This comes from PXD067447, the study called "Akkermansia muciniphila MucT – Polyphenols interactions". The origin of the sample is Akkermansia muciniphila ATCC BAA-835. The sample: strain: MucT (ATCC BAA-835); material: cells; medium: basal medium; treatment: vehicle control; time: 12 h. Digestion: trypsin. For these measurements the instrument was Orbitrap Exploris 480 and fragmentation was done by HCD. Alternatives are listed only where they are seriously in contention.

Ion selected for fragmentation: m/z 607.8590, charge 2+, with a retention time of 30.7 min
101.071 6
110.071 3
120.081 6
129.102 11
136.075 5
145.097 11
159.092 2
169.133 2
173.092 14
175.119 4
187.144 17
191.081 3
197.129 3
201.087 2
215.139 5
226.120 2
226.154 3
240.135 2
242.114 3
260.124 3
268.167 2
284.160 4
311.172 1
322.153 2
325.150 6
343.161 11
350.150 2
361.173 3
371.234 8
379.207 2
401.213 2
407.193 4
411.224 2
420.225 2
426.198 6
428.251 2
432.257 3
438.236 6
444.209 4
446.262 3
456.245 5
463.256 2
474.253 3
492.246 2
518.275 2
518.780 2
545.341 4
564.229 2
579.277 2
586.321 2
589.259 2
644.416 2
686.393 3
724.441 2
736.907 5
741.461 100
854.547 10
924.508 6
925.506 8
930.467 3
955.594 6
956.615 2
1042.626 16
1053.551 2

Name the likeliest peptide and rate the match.
TASTLPVISGLR (99%)

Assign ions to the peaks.
145.097 = a2; 169.133 = int. PV-CO; 173.092 = b2; 175.119 = y1; 187.144 = int. TL-CO; 197.129 = int. PV; 215.139 = int. TL; 242.114 = b3-H2O; 260.124 = b3; 343.161 = b4-H2O; 361.173 = b4; 371.234 = y7^2+; 432.257 = y4; 446.262 = a5; 456.245 = b5-H2O; 474.253 = b5; 545.341 = y5; 644.416 = y6; 724.441 = y7-NH3; 741.461 = y7; 854.547 = y8; 955.594 = y9; 1042.626 = y10

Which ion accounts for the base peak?
Assignment for m/z 741.461: y7, i.e. the last 7 residues (PVISGLR), charge 1+.

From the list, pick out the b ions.
b2, b3, b4 and b5.